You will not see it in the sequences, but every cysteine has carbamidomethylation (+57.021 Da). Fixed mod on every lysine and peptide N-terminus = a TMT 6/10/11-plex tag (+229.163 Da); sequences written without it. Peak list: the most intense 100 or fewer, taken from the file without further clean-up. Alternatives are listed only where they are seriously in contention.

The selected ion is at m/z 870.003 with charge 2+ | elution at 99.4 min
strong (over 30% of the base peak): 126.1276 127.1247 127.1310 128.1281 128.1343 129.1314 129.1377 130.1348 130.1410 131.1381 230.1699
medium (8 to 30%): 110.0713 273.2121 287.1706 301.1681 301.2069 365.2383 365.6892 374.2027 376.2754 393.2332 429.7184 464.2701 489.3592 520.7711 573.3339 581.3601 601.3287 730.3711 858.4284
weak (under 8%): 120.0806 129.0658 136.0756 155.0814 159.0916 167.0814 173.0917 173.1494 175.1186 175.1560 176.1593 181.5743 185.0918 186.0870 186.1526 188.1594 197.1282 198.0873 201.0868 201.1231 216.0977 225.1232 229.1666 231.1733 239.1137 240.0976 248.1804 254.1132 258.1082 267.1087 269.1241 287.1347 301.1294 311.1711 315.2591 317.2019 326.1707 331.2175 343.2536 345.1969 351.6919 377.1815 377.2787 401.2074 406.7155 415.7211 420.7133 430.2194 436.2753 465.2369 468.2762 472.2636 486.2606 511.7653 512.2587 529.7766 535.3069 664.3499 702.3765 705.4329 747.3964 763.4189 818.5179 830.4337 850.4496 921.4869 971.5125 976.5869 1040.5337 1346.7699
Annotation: 376.2754 = y1 +K, 489.3592 = y2 +I, 705.4329 = y4 +TD, 818.5179 = y5 +I, 976.5869 = y7 +SA, 1346.7699 = y11, 393.2332 = b1 +Y, 664.3499 = b4 +PSS, 763.4189 = b5 +V, 850.4496 = b6 +S, 921.4869 = b7 +A, 436.2753 = y6-H2O 2+, 573.3339 = y9-NH3 2+, 365.2383 = a1, 136.0756 = Y immonium, 230.1699 = whole tag, 126.1276 = reporter ion, 127.1247 = reporter ion, 127.1310 = reporter ion, 128.1281 = reporter ion, 128.1343 = reporter ion, 129.1314 = reporter ion, 129.1377 = reporter ion, 130.1348 = reporter ion, 130.1410 = reporter ion, 131.1381 = reporter ion, 231.1733 = whole tag iso1, 377.2787 = y1 iso1
Proposed sequence: YPSSVSAITDIK [confident]
Calculated monoisotopic mass: 1737.9918 Da; Explained intensity: 58%; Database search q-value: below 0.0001; From protein: Armadillo repeat-containing protein 8 (Armc8, Q9DBR3); Location: 334-345; Neutral mass: 1737.991 Da; Residues the ladder does not order: P2-S4, T9-D10

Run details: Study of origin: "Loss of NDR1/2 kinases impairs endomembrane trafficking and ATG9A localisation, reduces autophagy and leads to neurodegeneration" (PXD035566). The material is from Mus musculus. The study asks how loss of the kinases NDR1 and NDR2 in neurons affects brain proteostasis, endocytosis and autophagy. Hippocampi from five neuron-specific Ndr1/2 double knockout mice and five control littermates at postnatal day 20 were TMT 10-plex labelled and analysed for total proteome and phosphoproteome. Only two runs are deposited: one high-pH fraction of the total proteome acquired with two fragmentation methods. Conditions of this sample: strain: C57BL/6J background; material: hippocampus; time: postnatal day 20; extract: total proteome (phospho-enrichment flow-through), high-pH reversed-phase fraction; tmt mix: 5 control and 5 Ndr1/2 double knockout hippocampi; fraction: high-pH fraction 4. Protease: trypsin. Recorded with HCD fragmentation (instrument: Orbitrap Eclipse).